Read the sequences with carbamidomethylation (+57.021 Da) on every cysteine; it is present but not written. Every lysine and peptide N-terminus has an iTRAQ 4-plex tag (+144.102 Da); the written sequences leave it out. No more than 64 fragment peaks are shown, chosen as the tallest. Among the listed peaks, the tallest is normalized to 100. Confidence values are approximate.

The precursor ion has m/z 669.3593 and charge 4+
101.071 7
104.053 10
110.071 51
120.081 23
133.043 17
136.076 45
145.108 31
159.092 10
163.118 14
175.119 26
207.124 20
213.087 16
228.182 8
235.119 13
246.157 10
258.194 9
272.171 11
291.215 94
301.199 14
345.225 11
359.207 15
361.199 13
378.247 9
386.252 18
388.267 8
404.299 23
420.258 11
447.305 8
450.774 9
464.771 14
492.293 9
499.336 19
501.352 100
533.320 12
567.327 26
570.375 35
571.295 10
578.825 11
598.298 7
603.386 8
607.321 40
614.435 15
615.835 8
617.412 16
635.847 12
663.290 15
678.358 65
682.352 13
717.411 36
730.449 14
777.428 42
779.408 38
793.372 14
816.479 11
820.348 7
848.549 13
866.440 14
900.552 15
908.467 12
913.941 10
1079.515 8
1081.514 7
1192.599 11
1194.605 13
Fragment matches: y1 291.215 | y2 404.299 | y3 501.352 | y4 614.435 | y6 848.549 | b1 246.157 | b2 345.225 | b3 492.293 | b4 607.321 | b5 678.358 | b6 777.428 | b7 908.467 | b13(2+) 793.372 | b15(2+) 913.941 | b20(2+) 1192.599 | int PH-CO 207.124 | int PH 235.119 | Imm-Q 101.071 | Imm-M 104.053 | Imm-H 110.071 | Imm-F 120.081 | Imm-C(cam) 133.043 | cleaved tag 145.108
Best match: TVFDAVMVCSGHHIQPHLPLK
Probability: 0.99
Chemical formula: C115[13C]6H192N32[15N]2O30S2 | Share of listed intensity explained: 51% | Backbone bonds with an ion: 13 of 20 | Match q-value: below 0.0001 | From protein: Dimethylaniline monooxygenase [N-oxide-forming] 2 (Fmo2, Q8K2I3) | Protein positions: 138-158 | Neutral mass: 2673.408 Da

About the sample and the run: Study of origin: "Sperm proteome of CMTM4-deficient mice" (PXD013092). The sample analysed here came from Mus musculus. The sample: material: sperm; itraq mix: Cmtm4 knockout and wild type. Proteolytic enzyme: trypsin. Instrument of acquisition: Q Exactive.